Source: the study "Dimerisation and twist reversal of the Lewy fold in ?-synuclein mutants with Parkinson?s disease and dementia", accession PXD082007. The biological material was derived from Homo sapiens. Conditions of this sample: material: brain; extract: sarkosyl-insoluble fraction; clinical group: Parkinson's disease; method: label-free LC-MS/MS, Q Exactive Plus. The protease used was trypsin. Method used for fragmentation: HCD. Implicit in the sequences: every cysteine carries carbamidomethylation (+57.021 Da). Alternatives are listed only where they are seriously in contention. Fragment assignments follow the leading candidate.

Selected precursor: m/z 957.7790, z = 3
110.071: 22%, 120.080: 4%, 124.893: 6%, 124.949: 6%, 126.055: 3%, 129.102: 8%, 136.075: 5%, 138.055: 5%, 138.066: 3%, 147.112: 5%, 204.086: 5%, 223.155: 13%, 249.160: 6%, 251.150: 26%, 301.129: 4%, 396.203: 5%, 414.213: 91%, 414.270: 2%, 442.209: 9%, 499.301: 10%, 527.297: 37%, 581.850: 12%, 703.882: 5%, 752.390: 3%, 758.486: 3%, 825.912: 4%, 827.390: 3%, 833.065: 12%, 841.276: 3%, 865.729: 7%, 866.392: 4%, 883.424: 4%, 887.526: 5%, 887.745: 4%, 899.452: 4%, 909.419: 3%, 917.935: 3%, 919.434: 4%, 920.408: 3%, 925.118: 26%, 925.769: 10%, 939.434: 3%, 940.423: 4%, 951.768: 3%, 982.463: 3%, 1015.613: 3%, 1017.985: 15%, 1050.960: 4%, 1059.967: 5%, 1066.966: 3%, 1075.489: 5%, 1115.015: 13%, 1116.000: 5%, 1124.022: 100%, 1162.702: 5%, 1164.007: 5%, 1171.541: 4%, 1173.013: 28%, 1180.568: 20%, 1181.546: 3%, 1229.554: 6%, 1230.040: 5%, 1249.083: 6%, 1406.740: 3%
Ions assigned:
147.112,y1
758.486,y6
887.526,y7
1015.613,y8
1162.702,y9
581.850,y9 2+
1406.740,y11
703.882,y11 2+
825.912,y13 2+
883.424,y14 2+
1066.966,y17 2+
1173.013,y19 2+
1229.554,y20 2+
414.213,b3
527.297,b4
129.102,y1-H2O
499.301,y8-H2O 2+
752.390,y12-H2O 2+
917.935,y15-H3PO4 2+
982.463,y16-H3PO4 2+
1017.985,y17-H3PO4 2+
1075.489,y18-H3PO4 2+
1124.022,y19-H3PO4 2+
1164.007,y19-H2O 2+
1180.568,y20-H3PO4 2+
1249.083,y21-H3PO4 2+
396.203,b3-H2O
249.160,a2
925.118,prec-H3PO4 3+
951.768,prec-H2O 3+
223.155,internal HL-CO
251.150,internal HL
301.129,internal YH
110.071,immonium H
120.080,immonium F
136.075,immonium Y
Peptide candidates: {"IYHLPDAES(+79.97)DEDEDFKEQTRLLK": "strong, 90%"}
Mods: phosphorylation on S9; Bonds covered: 11 of 22; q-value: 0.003; Observed mass: 2870.315 Da